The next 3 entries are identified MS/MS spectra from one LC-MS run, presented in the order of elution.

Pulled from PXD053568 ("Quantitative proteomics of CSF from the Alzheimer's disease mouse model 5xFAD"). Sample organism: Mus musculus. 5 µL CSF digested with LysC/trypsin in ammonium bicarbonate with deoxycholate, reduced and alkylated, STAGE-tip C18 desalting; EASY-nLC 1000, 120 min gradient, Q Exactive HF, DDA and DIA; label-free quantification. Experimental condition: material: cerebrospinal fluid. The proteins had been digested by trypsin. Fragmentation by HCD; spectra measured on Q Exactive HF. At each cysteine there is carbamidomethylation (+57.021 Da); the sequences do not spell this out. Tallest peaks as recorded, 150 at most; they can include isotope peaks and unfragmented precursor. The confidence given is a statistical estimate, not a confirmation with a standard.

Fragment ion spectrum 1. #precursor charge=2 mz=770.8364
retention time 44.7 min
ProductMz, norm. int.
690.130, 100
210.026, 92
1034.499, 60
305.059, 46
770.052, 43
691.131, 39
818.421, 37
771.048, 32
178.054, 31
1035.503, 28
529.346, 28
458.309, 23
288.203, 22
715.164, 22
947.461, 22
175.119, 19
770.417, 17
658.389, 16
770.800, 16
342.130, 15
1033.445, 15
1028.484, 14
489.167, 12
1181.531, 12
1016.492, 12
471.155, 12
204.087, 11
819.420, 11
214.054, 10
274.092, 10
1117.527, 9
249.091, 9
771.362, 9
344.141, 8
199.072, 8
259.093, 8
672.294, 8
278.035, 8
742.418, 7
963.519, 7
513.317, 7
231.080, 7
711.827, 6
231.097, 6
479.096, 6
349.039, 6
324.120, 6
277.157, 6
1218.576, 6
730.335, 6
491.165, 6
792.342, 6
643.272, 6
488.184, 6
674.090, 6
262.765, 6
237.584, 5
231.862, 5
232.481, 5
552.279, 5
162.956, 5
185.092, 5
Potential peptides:
- EETM[Oxidation]SECEAGILR	99%
Calculated mass: 1539.6545 Da | Order not fixed by the main ion series: G10-I11
Annotation: y1 at 175.119 | y2 at 288.203 | y4 at 458.309 | y5 at 529.346 | y6 at 658.389 | y7 at 818.421 | y8 at 947.461 | y9 at 1034.499 | y10 at 1181.531 | b2 at 259.093 | y9-H2O at 1016.492 | y10-CH4SO at 1117.527 | y11-CH4SO at 1218.576 | b3-H2O at 342.130 | b4-H2O at 489.167 | a2 at 231.097 | y7 iso1 at 819.420 | y9 iso1 at 1035.503

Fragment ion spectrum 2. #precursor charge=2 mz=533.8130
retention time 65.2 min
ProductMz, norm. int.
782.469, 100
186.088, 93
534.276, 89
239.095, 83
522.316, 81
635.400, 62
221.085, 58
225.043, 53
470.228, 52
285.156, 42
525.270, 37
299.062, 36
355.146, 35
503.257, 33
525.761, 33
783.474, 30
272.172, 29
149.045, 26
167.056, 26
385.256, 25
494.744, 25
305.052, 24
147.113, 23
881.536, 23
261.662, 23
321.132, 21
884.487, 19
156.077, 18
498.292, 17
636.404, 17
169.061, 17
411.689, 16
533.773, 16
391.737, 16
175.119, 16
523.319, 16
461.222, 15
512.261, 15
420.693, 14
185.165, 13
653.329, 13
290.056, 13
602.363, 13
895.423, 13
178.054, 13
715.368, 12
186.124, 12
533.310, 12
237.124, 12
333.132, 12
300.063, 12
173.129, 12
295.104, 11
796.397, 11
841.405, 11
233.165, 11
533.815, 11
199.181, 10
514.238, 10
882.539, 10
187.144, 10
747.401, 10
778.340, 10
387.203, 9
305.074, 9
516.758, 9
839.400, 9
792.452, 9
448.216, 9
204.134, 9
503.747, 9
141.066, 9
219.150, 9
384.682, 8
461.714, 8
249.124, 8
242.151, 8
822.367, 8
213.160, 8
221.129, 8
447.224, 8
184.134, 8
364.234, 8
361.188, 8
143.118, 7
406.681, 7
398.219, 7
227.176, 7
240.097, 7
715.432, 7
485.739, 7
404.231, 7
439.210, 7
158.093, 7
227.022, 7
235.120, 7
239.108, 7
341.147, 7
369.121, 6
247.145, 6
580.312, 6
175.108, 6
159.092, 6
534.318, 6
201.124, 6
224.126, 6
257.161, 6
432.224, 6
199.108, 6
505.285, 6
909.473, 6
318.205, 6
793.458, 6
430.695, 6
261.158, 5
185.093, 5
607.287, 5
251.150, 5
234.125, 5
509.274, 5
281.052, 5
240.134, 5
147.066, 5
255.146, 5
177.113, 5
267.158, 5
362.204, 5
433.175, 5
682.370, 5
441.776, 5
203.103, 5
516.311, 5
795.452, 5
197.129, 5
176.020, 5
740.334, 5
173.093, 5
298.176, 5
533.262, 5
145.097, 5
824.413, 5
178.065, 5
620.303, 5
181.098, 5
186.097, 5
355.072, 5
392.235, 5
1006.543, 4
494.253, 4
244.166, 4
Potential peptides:
- ANVFIHLPR	99%
Calculated mass: 1065.6083 Da | Order not fixed by the main ion series: none
Annotation: y1 at 175.119 | y2 at 272.172 | y3 at 385.256 | y4 at 522.316 | y4 2+ at 261.662 | y5 at 635.400 | y5 2+ at 318.205 | y6 at 782.469 | y6 2+ at 391.737 | y7 at 881.536 | y8 2+ at 498.292 | b2 at 186.088 | b3 at 285.156 | b4 at 432.224 | b6 at 682.370 | b7 at 795.452 | y2-NH3 at 255.146 | y4-NH3 at 505.285 | b2-NH3 at 169.061 | a2 at 158.093 | a3 at 257.161 | a4 at 404.231 | precursor 2+ at 533.815 | int NVF at 361.188 | int IHL at 364.234 | int FIH at 398.219 | y4 iso1 at 523.319 | precursor 2+ iso1 at 534.318 | y5 iso1 at 636.404 | y6 iso1 at 783.474 | y7 iso1 at 882.539
Probably mixed in: TTLVTIQSTGSFSQK, 3+, precursor 533.29. Ions: y1 at 147.113 | b2 at 203.103 | y3 at 362.204 | y4 at 509.274 | y6 at 653.329 | y8 at 841.405

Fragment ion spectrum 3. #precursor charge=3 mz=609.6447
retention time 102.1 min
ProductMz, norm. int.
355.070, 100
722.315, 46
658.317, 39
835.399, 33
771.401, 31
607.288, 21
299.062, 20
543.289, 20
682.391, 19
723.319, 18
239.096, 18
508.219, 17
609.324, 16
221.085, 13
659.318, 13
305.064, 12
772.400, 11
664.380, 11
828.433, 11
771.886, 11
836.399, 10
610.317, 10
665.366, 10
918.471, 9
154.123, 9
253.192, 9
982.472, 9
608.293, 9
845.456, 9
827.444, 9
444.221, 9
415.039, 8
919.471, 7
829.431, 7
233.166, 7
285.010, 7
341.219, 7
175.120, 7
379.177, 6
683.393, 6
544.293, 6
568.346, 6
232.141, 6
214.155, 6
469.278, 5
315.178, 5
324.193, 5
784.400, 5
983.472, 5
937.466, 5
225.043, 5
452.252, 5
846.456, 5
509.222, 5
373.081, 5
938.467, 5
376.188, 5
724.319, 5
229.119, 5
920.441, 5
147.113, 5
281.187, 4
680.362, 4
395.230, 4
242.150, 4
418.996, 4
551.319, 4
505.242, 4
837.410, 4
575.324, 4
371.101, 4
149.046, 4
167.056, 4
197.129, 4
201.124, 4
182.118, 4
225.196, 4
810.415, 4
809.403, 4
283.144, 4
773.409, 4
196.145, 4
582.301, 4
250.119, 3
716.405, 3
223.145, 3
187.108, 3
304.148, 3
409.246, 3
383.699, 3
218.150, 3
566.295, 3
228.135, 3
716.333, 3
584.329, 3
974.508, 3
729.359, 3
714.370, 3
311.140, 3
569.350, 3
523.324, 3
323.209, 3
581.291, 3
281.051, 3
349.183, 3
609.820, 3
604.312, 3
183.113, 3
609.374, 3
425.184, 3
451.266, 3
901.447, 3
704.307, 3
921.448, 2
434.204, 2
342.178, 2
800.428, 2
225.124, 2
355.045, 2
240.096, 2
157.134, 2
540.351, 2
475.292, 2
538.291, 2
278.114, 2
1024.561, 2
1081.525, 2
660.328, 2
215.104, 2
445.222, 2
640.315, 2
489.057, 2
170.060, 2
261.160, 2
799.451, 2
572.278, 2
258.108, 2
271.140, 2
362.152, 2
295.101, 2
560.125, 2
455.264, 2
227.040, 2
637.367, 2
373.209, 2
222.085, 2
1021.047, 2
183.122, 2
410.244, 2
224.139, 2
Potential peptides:
- QLVAGVNYFLDVEM[Oxidation]GR	99%
Calculated mass: 1825.9033 Da | Order not fixed by the main ion series: Q1-L2, A4-G5
Annotation: y1 at 175.120 | y2 at 232.141 | y3 at 379.177 | y4 at 508.219 | y5 at 607.288 | y5 2+ at 304.148 | y6 at 722.315 | y7 at 835.399 | y8 at 982.472 | b2 at 242.150 | b3 at 341.219 | b5 at 469.278 | b6 at 568.346 | b7 at 682.391 | b8 at 845.456 | y3-CH4SO at 315.178 | y3-NH3 at 362.152 | y4-CH4SO at 444.221 | y5-CH4SO at 543.289 | y6-CH4SO at 658.317 | y6-H2O at 704.307 | y7-CH4SO at 771.401 | y8-CH4SO at 918.471 | b2-H2O at 224.139 | b2-NH3 at 225.124 | b3-H2O at 323.209 | b3-NH3 at 324.193 | b4-NH3 at 395.230 | b5-H2O at 451.266 | b5-NH3 at 452.252 | b6-NH3 at 551.319 | b7-H2O at 664.380 | b7-NH3 at 665.366 | b8-H2O at 827.444 | b8-NH3 at 828.433 | b9-H2O at 974.508 | a2 at 214.155 | a6 at 540.351 | int VAG at 228.135 | int GVN at 271.140 | int AGVN at 342.178 | int FLD at 376.188 | int NYF at 425.184 | int GVNY at 434.204 | y4-CH4SO iso1 at 445.222 | y4 iso1 at 509.222 | y5-CH4SO iso1 at 544.293 | b6 iso1 at 569.350 | y5 iso1 at 608.293 | y6-CH4SO iso1 at 659.318 | b7 iso1 at 683.393 | y6 iso1 at 723.319 | y6 iso2 at 724.319 | y7-CH4SO iso1 at 772.400 | y7-CH4SO iso2 at 773.409 | b8-NH3 iso1 at 829.431 | y7 iso1 at 836.399 | y7 iso2 at 837.410 | b8 iso1 at 846.456 | y8-CH4SO iso1 at 919.471 | y8 iso1 at 983.472